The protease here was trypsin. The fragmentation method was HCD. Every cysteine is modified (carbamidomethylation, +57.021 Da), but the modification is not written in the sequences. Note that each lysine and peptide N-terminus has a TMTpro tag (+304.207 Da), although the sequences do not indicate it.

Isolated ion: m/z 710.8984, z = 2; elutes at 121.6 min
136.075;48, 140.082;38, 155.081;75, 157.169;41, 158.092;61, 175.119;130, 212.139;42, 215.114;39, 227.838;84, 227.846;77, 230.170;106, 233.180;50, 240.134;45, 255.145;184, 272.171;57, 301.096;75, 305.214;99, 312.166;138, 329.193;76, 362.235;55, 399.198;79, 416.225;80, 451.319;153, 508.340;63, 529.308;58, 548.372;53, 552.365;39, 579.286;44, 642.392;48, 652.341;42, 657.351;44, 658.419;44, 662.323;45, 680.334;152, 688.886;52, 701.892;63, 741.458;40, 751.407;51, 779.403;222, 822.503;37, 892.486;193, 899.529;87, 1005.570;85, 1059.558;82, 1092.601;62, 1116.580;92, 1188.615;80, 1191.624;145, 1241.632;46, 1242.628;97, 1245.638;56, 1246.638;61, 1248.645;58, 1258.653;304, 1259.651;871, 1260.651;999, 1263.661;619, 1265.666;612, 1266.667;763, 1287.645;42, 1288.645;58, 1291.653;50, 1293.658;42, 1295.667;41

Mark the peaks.
175.119 [y1], 272.171 [y2], 329.193 [y3], 416.225 [y4], 529.308 [y5], 642.392 [y6], 741.458 [y7], 899.529 [y9], 1059.558 [y10], 362.235 [b1], 579.286 [b3], 680.334 [b4], 779.403 [b5], 892.486 [b6], 1005.570 [b7], 1092.601 [b8], 158.092 [y1-NH3], 255.145 [y2-NH3], 312.166 [y3-NH3], 399.198 [y4-NH3], 662.323 [b4-H2O], 652.341 [a4], 751.407 [a5], 701.892 [precursor-H2O^2], 305.214 [whole tag]

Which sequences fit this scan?
GCGTVLLSGPR [99%]

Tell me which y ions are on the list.
y1, y2, y3, y4, y5, y6, y7, y9 and y10.